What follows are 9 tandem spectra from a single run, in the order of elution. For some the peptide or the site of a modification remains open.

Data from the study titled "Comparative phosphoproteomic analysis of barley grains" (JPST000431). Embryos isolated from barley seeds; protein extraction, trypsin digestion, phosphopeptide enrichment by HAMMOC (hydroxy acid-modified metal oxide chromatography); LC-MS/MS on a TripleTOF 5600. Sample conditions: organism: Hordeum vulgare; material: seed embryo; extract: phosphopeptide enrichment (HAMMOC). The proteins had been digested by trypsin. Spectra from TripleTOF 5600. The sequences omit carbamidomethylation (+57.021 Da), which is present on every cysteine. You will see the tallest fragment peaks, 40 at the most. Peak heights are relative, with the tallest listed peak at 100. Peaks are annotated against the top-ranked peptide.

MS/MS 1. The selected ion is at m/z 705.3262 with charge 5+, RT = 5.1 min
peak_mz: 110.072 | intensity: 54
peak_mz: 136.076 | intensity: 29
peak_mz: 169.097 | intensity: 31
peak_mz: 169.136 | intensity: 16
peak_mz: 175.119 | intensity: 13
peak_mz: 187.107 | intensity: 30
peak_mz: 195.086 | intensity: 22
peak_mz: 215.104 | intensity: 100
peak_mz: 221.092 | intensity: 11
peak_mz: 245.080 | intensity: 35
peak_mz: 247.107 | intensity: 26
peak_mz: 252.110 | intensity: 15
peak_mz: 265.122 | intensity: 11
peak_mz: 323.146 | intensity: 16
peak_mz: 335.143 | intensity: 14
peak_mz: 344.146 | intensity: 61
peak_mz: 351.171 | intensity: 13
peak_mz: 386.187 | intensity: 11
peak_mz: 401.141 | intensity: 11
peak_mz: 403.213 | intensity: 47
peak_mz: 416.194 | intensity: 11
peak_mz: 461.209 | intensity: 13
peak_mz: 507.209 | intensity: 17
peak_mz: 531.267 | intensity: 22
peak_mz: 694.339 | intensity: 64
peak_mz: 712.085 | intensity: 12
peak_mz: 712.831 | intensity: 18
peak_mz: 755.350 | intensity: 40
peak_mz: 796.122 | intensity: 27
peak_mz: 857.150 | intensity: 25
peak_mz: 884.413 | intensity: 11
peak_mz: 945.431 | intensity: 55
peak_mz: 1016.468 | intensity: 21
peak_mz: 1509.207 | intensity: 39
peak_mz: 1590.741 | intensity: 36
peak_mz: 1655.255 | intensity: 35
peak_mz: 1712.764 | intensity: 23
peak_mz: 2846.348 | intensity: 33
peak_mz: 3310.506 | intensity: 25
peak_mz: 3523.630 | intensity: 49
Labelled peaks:
110.072  immonium H
136.076  immonium Y
175.119  y1
187.107  a2
195.086  internal GH
215.104  b2
221.092  internal YG
252.110  internal GHG
323.146  internal AGHG
344.146  b3
386.187  y3-NH3
403.213  y3
416.194  y6^2
507.209  b4
531.267  y4
694.339  y5
945.431  b9
1016.468  y9
Possible peptides: {"VDEYGNPVAGHGVGTGMGTHGGVGTGAAAGGHYQPMR": "fairly high"}
PTMs: none

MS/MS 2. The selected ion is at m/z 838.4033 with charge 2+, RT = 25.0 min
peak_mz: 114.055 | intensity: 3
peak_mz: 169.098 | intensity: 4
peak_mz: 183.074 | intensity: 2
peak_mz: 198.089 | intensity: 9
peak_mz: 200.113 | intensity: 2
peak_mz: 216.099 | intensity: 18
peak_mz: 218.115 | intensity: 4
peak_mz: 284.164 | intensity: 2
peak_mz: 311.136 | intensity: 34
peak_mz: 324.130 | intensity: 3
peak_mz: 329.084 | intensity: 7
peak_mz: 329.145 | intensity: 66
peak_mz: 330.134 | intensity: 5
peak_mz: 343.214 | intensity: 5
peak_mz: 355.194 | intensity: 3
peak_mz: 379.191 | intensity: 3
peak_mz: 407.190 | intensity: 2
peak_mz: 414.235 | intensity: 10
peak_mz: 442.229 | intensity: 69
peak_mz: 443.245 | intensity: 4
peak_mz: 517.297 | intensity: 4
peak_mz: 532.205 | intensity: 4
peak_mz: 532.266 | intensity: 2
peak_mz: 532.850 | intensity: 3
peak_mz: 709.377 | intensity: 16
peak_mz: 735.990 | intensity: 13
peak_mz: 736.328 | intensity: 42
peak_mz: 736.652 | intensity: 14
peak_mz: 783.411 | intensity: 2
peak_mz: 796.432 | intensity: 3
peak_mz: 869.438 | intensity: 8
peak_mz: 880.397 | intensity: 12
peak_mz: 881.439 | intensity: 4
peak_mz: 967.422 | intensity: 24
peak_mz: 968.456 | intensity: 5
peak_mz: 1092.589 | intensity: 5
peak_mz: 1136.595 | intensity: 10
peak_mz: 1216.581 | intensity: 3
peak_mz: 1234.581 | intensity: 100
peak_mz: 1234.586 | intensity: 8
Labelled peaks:
114.055  b1
169.098  internal PA
183.074  b2-H2O
216.099  internal SQ
311.136  b3-H2O
329.145  b3
343.214  y3
414.235  a4
442.229  b4
709.377  b7
796.432  b8
869.438  y9-H3PO4
880.397  y8
967.422  y9
1136.595  y12-H3PO4
1216.581  y12-H2O
1234.581  y12
Possible peptides: {"[Acetyl]-ASQIPAVSPATTS[Phospho]PAR": "medium", "[Acetyl]-ASQIPAVSPATT[Phospho]SPAR": "very low", "[Acetyl]-ASQIPAVSPAT[Phospho]TSPAR": "very low"}
These differ only in where the modification sits.

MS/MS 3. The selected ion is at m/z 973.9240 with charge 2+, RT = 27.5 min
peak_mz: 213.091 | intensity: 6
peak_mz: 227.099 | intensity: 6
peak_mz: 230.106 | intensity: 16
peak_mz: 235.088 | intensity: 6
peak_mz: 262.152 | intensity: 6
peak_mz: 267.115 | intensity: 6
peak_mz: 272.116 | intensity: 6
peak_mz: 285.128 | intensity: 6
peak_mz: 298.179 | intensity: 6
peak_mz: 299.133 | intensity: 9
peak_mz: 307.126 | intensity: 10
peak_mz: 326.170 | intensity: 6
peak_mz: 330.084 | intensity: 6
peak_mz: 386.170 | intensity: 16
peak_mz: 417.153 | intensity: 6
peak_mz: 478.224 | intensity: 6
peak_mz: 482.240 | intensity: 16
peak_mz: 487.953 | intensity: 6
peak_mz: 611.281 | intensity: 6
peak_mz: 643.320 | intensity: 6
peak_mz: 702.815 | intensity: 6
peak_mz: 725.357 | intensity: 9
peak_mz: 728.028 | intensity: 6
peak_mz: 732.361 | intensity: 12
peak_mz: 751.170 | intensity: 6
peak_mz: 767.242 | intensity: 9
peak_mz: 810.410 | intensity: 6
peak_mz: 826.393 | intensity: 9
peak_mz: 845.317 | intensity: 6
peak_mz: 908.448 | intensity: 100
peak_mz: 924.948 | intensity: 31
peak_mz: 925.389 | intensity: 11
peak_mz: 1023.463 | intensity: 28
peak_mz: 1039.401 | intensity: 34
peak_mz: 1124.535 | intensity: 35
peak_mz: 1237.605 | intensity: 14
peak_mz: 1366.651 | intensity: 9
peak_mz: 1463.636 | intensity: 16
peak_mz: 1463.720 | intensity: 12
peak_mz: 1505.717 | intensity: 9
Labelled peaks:
213.091  b2-NH3
262.152  y2
298.179  internal PSI
299.133  b3-H2O
386.170  b4-H3PO4
482.240  y4
611.281  y5
725.357  b7-H3PO4
732.361  y13^2
826.393  b8-H3PO4
908.448  y8
924.948  precursor-H3PO4^2
1023.463  y9
1039.401  b9
1124.535  y10
1237.605  y11
1366.651  y12
1463.720  y13
Possible peptides: {"TQSS[Phospho]PELTDPSIEGYSR": "low", "TQS[Phospho]SPELTDPSIEGYSR": "very low", "T[Phospho]QSSPELTDPSIEGYSR": "very low"}
These differ only in where the modification sits.

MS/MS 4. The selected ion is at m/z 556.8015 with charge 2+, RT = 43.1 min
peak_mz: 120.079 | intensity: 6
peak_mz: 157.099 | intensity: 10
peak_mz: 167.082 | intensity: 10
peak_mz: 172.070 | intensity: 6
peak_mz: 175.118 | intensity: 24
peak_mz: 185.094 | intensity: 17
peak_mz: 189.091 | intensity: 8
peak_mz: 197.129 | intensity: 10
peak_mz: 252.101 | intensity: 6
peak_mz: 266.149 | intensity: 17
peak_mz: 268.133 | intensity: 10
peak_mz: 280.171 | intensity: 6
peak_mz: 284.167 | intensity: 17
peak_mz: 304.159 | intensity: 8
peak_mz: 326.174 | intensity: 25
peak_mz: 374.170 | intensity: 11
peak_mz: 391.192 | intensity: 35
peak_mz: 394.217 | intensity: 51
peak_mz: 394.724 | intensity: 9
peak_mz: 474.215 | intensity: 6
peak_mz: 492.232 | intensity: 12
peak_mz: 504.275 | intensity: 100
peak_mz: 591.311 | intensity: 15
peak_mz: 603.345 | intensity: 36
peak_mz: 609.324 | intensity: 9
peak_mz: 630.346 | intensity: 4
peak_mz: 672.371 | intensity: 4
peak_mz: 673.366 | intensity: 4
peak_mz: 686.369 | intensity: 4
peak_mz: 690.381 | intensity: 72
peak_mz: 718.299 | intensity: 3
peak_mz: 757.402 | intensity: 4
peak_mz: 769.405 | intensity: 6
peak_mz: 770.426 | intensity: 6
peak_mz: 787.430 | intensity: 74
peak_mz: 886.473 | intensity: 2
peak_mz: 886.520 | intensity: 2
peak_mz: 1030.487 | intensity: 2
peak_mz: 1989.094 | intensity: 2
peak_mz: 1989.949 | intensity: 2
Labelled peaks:
175.118  y1
197.129  a2
304.159  y2
326.174  b3
374.170  y3-NH3
391.192  y3
394.217  y7^2
504.275  y4
591.311  b6-H2O
603.345  y5
609.324  b6
672.371  y6-H2O
690.381  y6
787.430  y7
Possible peptides: {"[Gln->pyro-Glu]-QITPSVLSER": "high"}
PTMs: cyclisation to pyroglutamate on the N-terminus

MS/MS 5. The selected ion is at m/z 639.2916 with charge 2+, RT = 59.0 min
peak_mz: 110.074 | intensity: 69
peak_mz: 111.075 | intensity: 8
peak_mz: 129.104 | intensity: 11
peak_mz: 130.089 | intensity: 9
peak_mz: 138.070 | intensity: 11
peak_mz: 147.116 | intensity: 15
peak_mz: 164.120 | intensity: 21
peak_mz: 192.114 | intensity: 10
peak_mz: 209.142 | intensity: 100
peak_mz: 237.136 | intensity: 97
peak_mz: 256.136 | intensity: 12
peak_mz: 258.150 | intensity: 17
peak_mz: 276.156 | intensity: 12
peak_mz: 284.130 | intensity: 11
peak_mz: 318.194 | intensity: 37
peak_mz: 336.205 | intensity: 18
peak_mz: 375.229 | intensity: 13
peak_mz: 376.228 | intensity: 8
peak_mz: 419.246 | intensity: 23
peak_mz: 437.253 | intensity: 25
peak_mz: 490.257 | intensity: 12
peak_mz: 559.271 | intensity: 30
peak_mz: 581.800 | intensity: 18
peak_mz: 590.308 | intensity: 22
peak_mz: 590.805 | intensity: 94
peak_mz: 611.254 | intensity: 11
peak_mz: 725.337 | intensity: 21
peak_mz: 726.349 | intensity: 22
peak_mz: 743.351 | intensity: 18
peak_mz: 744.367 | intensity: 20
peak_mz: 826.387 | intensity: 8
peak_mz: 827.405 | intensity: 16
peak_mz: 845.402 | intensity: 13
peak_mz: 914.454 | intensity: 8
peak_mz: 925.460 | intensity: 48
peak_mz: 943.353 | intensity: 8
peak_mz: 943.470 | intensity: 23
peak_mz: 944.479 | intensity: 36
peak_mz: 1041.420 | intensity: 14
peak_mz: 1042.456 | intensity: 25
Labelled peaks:
110.074  immonium H
129.104  y1-H2O
130.089  y1-NH3
147.116  y1
209.142  a2
237.136  b2
258.150  y2-H2O
276.156  y2
318.194  b3-H2O
336.205  b3
375.229  y3
419.246  b4-H2O
437.253  b4
490.257  y4
559.271  y5-H3PO4
590.308  precursor-H3PO4^2
743.351  y7-H3PO4
943.470  y9-H3PO4
Possible peptides: {"HVVTPSS[Phospho]DVEK": "medium", "HVVTPS[Phospho]SDVEK": "very low"}
These differ only in where the modification sits.

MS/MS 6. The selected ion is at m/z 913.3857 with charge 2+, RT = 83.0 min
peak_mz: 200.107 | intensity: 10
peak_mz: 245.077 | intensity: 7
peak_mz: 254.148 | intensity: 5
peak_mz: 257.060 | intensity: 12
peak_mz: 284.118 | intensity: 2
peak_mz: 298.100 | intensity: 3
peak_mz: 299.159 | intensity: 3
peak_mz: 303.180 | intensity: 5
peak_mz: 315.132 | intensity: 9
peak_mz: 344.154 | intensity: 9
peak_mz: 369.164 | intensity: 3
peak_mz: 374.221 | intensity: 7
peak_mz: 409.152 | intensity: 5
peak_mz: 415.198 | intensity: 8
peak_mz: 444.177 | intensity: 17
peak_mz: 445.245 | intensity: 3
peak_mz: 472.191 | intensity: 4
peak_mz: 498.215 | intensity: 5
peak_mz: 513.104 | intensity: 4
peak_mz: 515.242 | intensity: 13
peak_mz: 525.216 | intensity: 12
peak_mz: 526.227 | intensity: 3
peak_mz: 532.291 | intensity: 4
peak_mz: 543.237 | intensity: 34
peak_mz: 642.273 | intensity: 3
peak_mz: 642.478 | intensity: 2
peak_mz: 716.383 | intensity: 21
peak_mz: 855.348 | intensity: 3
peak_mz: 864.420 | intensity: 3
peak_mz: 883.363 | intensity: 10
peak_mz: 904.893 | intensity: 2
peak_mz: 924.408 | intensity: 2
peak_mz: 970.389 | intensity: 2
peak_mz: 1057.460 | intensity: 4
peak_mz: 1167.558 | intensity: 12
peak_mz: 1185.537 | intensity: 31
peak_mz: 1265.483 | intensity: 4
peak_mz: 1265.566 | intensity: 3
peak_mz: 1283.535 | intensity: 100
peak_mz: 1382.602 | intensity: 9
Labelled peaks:
200.107  b2
245.077  internal DE
298.100  b3-NH3
303.180  y3
315.132  b3
374.221  y4
444.177  b4
445.245  y5
526.227  b5-NH3
532.291  y6
543.237  b5
642.273  y13^2
716.383  y8
883.363  y9
904.893  precursor-NH3^2
970.389  y10
1185.537  y13-H3PO4
1283.535  y13
1382.602  y14
Possible peptides: {"AQDEVPESSS[Phospho]PSSAAAGR": "fairly high"}
PTMs: phosphorylation on S10

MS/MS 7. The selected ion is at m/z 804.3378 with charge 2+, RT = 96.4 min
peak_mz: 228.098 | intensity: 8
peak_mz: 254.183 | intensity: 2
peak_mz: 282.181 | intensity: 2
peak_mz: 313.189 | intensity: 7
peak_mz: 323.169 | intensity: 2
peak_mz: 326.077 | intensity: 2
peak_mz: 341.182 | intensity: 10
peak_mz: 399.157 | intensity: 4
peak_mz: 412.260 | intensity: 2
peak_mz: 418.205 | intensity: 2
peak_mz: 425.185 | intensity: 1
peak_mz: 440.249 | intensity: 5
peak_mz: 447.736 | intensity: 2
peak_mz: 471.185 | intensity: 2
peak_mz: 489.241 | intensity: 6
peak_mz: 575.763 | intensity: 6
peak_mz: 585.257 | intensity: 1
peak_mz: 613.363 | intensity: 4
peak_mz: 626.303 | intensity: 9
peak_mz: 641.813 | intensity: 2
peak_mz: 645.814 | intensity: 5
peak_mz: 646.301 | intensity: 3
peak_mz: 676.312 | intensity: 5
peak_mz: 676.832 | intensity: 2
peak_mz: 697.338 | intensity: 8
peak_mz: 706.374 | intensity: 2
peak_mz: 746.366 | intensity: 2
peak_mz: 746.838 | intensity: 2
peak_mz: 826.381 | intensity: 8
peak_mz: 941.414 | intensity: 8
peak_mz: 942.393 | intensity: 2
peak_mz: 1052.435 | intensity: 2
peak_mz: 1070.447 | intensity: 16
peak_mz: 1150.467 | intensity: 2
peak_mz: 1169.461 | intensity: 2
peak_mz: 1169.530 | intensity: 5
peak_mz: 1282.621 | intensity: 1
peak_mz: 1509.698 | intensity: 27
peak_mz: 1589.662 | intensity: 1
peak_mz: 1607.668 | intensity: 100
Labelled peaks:
228.098  b3-H3PO4
326.077  b3
341.182  b4-H3PO4
418.205  y3
440.249  b5-H3PO4
489.241  y4
585.257  y10^2
626.303  y5
641.813  y11^2
676.312  y12-H3PO4^2
697.338  y6
826.381  y7
941.414  y8
1052.435  y9-H2O
1070.447  y9
1169.530  y10
1282.621  y11
1607.668  precursor
Possible peptides: {"TGS[Phospho]LVEDEAHANER": "fairly high"}
PTMs: phosphorylation on S3

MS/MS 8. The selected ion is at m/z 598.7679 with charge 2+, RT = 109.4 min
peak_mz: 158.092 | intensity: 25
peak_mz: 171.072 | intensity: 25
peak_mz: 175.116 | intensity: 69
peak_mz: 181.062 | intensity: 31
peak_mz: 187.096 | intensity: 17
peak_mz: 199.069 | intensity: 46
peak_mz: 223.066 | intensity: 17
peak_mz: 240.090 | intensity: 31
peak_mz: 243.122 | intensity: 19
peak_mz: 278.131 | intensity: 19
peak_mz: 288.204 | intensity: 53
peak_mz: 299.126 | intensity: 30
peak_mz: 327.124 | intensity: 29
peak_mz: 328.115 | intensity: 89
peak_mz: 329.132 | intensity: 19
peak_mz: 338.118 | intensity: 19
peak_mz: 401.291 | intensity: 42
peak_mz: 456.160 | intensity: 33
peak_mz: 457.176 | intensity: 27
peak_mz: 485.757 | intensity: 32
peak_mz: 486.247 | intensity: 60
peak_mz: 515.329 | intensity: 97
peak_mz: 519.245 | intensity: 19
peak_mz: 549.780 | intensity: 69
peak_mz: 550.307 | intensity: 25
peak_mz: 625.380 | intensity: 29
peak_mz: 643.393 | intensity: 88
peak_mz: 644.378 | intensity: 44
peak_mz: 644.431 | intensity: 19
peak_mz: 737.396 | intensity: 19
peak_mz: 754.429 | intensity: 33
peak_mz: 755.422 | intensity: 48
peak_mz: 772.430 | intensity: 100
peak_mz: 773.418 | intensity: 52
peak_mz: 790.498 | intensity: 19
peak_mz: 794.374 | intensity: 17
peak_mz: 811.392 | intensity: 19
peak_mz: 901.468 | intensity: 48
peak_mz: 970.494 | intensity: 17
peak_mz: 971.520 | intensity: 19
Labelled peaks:
158.092  y1-NH3
175.116  y1
288.204  y2
327.124  b4-H3PO4
401.291  y3
485.757  y8-H3PO4^2
515.329  y4
549.780  precursor-H3PO4^2
643.393  y5
754.429  y6-H2O
772.430  y6
901.468  y7
970.494  y8-H3PO4
Possible peptides: {"GAS[Phospho]EEQNLIR": "high"}
PTMs: phosphorylation on S3

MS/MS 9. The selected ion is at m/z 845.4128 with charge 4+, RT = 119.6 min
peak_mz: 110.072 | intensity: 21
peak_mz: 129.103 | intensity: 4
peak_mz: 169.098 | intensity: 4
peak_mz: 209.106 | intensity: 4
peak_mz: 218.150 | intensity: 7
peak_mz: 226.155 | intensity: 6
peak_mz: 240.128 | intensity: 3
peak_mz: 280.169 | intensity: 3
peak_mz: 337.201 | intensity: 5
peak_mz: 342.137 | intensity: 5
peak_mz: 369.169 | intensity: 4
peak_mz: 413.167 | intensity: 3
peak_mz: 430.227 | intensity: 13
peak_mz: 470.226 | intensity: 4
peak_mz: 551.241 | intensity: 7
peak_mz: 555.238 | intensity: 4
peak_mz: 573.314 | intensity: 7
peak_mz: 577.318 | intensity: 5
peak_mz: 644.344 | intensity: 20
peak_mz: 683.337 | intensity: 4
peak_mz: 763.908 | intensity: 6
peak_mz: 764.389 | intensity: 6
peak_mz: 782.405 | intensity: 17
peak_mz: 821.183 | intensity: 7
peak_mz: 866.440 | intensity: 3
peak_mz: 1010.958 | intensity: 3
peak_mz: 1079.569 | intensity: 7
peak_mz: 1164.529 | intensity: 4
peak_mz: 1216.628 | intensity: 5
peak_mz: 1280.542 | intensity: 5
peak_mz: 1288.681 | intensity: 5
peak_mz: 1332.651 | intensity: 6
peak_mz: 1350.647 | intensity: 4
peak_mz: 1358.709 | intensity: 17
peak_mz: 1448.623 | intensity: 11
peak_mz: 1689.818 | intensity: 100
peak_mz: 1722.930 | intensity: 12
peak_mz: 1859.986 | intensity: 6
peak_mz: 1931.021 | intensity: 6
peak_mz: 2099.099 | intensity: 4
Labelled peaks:
110.072  immonium H
129.103  y1-H2O
169.098  b3-H2O^2
209.106  internal HA
218.150  y2
226.155  b2
413.167  internal PEDA
430.227  y4
470.226  b4
555.238  internal PEDAAA
573.314  internal PAPVHA
644.344  b13^2
683.337  b7
763.908  b16^2
764.389  b8-H2O
782.405  b8
1010.958  y20^2
1079.569  b11
1216.628  b12
1280.542  y12
1350.647  y14-H3PO4
1358.709  b14
1448.623  y14
1689.818  precursor^2
1722.930  b18
1859.986  b19
1931.021  b20
2099.099  b22
Possible peptides: {"KPEDAAAVPVTHAAPAPVHAPAPAAEEVSS[Phospho]PDAK": "medium", "KPEDAAAVPVTHAAPAPVHAPAPAAEEVS[Phospho]SPDAK": "very low"}
These differ only in where the modification sits.